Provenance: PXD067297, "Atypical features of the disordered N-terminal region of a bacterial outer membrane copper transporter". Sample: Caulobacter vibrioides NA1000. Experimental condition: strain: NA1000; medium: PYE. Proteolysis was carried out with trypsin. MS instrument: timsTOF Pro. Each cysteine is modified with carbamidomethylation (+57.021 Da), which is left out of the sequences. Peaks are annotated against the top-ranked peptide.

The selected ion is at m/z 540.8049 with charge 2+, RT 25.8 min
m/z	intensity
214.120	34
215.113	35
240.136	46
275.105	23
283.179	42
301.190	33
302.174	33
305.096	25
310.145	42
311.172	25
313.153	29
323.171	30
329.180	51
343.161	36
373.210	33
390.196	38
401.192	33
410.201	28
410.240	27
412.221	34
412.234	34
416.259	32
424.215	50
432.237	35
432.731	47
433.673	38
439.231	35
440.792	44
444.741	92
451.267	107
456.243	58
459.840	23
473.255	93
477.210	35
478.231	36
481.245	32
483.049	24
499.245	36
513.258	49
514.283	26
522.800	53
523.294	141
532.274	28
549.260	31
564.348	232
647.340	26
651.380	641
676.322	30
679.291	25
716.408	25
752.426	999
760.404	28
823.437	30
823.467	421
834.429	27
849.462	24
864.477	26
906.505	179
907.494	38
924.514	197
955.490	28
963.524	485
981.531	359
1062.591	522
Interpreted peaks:
- 451.267: y3 +YIR
- 564.348: y4 +L
- 651.380: y5 +S
- 752.426: y6 +T
- 823.467: y7 +A
- 412.234: y7^2
- 924.514: y8 +T
- 981.531: y9 +G
- 329.180: b4
- 907.494: y8-17
- 963.524: y9-18
- 240.136: b3-18
- 311.172: b4-18
- 412.221: b5-18
- 499.245: b6-18
- 373.210: internal ATSL
Potential peptides: {"VGTATSLYIR": "near certain"}
PTMs: none
Elemental formula: C48H81N13O15
Matched intensity: 60%
Bond coverage: 7 of 9
Organism: Caulobacter vibrioides
Residues whose order the peaks leave open: Y8-R10